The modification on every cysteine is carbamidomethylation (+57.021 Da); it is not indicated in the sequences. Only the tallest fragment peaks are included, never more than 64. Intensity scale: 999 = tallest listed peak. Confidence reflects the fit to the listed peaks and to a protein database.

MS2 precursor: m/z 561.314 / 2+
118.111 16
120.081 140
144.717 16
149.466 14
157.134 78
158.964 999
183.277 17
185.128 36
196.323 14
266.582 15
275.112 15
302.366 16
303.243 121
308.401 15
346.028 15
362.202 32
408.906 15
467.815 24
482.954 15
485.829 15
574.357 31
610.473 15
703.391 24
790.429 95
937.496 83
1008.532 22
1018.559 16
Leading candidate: LAFSEVLASGK
Estimated confidence: almost certain
Theoretical neutral mass: 1120.6128 Da
Share of listed intensity explained: 28%
Bond coverage: 6 of 10
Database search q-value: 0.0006
Residues whose order the peaks leave open: V6-L7, A8-K11
Fragment assignments: 120.081 imm. F, 157.134 a2, 185.128 b2, 362.202 y4, 574.357 y6, 703.391 y7, 790.429 y8, 937.496 y9, 1008.532 y10

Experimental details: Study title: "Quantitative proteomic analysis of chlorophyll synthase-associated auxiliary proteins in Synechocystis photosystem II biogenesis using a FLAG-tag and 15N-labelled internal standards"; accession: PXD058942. Organism(s): Synechocystis sp. PCC 6803. Experimental condition: strain: FLAG-ChlG/ΔchlG/ΔhliC; genotype: FLAG-tagged ChlG, chlG deletion, hliC knockout; material: thylakoid membranes; treatment: high light (300 µmol photons m-2 s-1); time: 2 h high light; medium: BG11; extract: anti-FLAG pulldown of FLAG-ChlG complexes. The digesting enzyme was trypsin. For these measurements the instrument was Q Exactive HF.